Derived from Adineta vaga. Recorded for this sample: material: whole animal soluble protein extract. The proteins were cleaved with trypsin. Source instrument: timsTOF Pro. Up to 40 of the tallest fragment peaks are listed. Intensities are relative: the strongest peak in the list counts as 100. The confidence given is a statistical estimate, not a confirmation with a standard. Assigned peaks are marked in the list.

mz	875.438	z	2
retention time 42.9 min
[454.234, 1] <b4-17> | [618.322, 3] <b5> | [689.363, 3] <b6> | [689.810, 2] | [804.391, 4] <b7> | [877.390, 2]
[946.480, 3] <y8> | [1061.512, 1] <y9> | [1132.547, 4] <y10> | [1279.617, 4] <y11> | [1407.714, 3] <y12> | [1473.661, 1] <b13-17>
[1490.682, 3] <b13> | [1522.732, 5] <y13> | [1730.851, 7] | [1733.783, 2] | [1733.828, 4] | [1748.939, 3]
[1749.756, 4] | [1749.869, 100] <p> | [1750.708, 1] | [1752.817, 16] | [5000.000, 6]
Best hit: NLDKFADSNQDELIK
Assignment confidence: 99%
Modifications: none
Chemical formula: C75H120N20O28
Calculated mass: 1748.8581 Da
Matched intensity: 74%
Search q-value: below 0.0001
Residues the ladder does not order: N1-L2, S8-L13, I14-K15